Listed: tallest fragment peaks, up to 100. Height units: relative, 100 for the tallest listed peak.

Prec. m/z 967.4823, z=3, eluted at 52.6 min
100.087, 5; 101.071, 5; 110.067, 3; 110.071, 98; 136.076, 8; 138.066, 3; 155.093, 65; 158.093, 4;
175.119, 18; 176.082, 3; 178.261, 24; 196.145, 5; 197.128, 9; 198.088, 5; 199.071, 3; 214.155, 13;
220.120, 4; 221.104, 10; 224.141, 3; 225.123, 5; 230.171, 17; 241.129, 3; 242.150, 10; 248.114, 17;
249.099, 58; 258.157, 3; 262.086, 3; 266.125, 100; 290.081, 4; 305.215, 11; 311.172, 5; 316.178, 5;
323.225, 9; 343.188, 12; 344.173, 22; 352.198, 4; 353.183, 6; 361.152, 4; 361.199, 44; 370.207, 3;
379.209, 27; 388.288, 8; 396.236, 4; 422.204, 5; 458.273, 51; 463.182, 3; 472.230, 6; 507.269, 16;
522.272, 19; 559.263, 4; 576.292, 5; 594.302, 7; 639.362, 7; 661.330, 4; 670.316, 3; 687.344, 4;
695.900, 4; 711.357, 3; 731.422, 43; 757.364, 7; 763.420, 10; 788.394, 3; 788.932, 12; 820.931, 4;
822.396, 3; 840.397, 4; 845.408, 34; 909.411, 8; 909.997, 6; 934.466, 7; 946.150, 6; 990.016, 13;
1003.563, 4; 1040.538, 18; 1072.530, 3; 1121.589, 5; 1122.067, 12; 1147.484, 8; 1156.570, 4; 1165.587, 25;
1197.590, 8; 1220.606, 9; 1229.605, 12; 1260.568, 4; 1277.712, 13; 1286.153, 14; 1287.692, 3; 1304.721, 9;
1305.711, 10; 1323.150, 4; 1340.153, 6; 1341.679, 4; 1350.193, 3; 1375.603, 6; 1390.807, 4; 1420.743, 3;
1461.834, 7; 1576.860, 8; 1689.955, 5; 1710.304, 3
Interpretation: HQIQSYTC(+57.02)EIDALK(+304.21)GTNDSLM(+15.99)R
Posterior probability: 99%
Not ruled out: -
Modified residues: carbamidomethylation on C8, a TMTpro tag on K14 and oxidation on M21
Theoretical neutral mass: 2899.4129 Da
Explained intensity: 65%
Cleavages seen: 11 of 21
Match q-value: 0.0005
Source protein: Desmin (Des, P31001)
Location: 325-346
Neutral mass: 2899.425 Da
Order not shown by the fragments: H1-Q2, T7-E9, A12-K14, G15-D18, S19-M21
Peak annotations:
101.071  imm(Q)
110.071  imm(H)
136.076  imm(Y)
158.093  y1-NH3
175.119  y1
214.155  internal-QI-CO
242.150  internal-QI
248.114  b2-H2O
249.099  b2-NH3
258.157  y2-CH4SO
262.086  internal-TC(+57.02)
266.125  b2
290.081  internal-C(+57.02)E
305.215  whole tag
361.199  b3-H2O
370.207  internal-QIQ
379.209  b3
458.273  y4-CH4SO
507.269  b4
522.272  y4
576.292  b5-H2O
594.302  b5
687.344  y6-CH4SO
731.422  y11-CH4SO 2+
757.364  b6
763.420  y11 2+
788.394  y7-CH4SO
788.932  y12-CH4SO 2+
820.931  y12 2+
840.397  b7-H2O
845.408  y8-CH4SO
909.411  y8
946.150  parent-CH4SO 3+
1040.538  y16-CH4SO 2+
1072.530  y16 2+
1147.484  b9
1165.587  y18-CH4SO 2+
1197.590  y18 2+
1260.568  b10
1277.712  y9-CH4SO
1375.603  b11
1390.807  y10-CH4SO
1461.834  y11-CH4SO
1576.860  y12-CH4SO
1689.955  y13-CH4SO

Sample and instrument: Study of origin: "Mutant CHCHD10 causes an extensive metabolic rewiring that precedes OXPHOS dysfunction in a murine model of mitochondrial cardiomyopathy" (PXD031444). The sample was prepared from Mus musculus. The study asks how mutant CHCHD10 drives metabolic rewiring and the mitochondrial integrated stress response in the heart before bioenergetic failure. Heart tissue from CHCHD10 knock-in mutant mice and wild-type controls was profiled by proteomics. Sample details: material: heart. Digest: trypsin. Spectra from Orbitrap Fusion Lumos, fragmentation method HCD.